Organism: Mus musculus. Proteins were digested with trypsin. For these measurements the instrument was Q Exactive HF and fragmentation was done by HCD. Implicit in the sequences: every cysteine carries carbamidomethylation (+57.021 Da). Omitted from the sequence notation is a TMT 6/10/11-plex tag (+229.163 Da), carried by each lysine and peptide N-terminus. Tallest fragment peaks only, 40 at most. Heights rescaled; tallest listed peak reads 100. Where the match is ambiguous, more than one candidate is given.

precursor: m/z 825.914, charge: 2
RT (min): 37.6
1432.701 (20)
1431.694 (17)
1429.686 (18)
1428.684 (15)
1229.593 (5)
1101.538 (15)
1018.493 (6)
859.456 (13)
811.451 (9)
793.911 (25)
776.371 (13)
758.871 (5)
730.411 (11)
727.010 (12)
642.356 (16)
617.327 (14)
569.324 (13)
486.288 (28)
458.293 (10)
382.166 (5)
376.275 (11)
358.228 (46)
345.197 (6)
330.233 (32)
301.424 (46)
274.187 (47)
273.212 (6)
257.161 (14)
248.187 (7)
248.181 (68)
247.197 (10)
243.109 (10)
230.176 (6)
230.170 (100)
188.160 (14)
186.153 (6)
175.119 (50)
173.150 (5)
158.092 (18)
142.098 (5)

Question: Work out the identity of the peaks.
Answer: 175.119 y1 +R; 274.187 y2 +V; 358.228 b1 +Q; 486.288 b2 +Q; 617.327 b3 +M; 730.411 b4 +L; 859.456 b5 +E; 158.092 y1-NH3; 257.161 y2-NH3; 1101.538 y9-CH4SO; 1229.593 y10-CH4SO; 330.233 a1; 458.293 a2; 793.911 precursor-CH4SO²⁺; 230.170 cleaved tag

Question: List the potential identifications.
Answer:
* QQMLENQM(ox)EVR: confident

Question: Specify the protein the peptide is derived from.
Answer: Spectrin beta chain, non-erythrocytic 1 (Sptbn1, Q62261), residues 1422 to 1432.

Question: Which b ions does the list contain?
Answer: b1, b2, b3, b4 and b5.

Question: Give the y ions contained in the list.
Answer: y1 and y2.